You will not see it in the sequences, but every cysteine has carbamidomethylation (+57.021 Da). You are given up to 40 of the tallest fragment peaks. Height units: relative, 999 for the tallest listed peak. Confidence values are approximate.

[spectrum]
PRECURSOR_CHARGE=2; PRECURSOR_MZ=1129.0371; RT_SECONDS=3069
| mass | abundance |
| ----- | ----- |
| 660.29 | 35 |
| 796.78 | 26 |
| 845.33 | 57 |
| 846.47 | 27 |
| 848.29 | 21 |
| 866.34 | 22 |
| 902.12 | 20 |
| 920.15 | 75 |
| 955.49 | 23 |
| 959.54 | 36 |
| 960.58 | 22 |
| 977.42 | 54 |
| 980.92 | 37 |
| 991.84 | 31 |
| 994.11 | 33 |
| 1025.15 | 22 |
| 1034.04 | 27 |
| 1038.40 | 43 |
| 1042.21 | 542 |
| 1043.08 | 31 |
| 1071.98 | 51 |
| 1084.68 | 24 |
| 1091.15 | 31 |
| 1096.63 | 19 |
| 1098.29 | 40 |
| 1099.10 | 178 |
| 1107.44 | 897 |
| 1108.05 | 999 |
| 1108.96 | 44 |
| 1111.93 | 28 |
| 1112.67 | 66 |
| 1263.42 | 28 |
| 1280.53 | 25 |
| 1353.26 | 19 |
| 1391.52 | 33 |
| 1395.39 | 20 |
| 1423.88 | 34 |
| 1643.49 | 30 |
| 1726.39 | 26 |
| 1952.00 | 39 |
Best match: (carb)-MPFPVNHGASSEDSLLQDAAK (tentative)
Labelled peaks: 845.33: y8, 846.47: y8 M+1, 848.29: b7-H2O, 866.34: b7, 977.42: b9-NH3, 1042.21: y20 2+, 1263.42: y12, 1280.53: b12-NH3, 1391.52: y14, 1395.39: b13-NH3

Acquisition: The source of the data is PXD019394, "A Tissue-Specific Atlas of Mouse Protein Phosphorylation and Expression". In terms of species, the sample is from Mus musculus. Conditions of this sample: run type: fraction series; material: testis; extract: phosphopeptides, SCX-IMAC enrichment; fraction: 6. Proteins were digested with trypsin. Spectra were recorded on LTQ Orbitrap using CID fragmentation. The fragment scans are low resolution (about ±0.5 m/z).